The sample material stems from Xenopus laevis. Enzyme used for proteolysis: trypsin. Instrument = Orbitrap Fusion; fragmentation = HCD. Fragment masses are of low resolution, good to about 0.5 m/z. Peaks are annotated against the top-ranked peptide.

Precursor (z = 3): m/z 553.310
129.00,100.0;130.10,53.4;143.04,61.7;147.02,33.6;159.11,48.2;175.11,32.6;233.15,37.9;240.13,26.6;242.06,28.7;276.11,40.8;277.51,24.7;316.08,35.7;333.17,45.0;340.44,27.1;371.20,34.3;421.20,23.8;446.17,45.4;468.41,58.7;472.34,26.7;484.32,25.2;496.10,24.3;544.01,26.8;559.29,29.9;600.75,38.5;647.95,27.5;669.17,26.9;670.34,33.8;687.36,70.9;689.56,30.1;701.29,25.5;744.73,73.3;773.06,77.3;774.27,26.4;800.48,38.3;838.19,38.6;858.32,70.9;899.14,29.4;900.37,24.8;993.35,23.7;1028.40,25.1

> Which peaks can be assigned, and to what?
y1 = 147.02, y2 = 333.17, y3 = 446.17, y4 = 559.29, y5 = 687.36, y6 = 800.48, y8 = 1028.40, y11(2+) = 701.29, y12(2+) = 744.73, y13(2+) = 773.06, b8 = 858.32, y1-H2O = 129.00, y5-NH3 = 670.34, b3-H2O = 240.13, b7-H2O(2+) = 371.20, a2 = 143.04, b6(2+) or y2-NH3 = 316.08, b8-NH3(2+) or b8-H2O(2+) = 421.20, W immonium = 159.11

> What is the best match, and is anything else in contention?
LGSDEKEVIQLLWK, probability 0.99